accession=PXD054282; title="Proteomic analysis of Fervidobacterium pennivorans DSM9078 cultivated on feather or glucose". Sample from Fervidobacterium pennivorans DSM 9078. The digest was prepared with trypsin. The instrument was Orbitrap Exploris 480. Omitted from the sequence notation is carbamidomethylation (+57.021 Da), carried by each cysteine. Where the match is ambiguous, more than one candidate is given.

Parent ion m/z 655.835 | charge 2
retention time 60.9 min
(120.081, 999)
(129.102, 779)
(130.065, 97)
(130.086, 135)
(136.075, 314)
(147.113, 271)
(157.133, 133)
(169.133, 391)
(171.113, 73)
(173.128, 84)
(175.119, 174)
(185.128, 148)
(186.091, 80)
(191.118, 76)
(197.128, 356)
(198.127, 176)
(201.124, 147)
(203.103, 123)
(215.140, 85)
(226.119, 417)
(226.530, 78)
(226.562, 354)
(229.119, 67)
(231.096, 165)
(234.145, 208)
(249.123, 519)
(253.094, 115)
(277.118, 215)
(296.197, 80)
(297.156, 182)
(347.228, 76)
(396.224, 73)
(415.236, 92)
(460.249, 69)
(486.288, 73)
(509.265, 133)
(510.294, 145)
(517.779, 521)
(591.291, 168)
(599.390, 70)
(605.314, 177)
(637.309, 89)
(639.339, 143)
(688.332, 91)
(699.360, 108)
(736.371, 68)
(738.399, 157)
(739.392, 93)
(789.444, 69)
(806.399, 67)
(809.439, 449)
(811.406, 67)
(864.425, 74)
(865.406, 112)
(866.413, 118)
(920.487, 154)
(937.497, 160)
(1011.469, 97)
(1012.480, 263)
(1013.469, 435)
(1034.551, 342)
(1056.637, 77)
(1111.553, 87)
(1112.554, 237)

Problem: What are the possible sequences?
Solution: FEPQAVEYLSK, almost certain, 99%

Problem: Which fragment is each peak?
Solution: Imm-F = 120.081 | y1-H2O = 129.102 | y1-NH3 = 130.086 | Imm-Y = 136.075 | y1 = 147.113 | int AV = 171.113 | int LS-CO = 173.128 | int LS = 201.124 | int PQ = 226.119 | int VE = 229.119 | y2 = 234.145 | a2 = 249.123 | b2 = 277.118 | int PQA = 297.156 | y3 = 347.228 | int PQAV = 396.224 | y8-H2O 2+ = 460.249 | y9-NH3 2+ = 509.265 | y4 = 510.294 | y9 2+ = 517.779 | y5 = 639.339 | int PQAVEY = 688.332 | y6 = 738.399 | y7 = 809.439 | y8 = 937.497 | y9 = 1034.551

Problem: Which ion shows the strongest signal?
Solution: The signal at m/z 120.081 corresponds to Imm-F, namely the immonium ion of phenylalanine.

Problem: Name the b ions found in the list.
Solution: b2.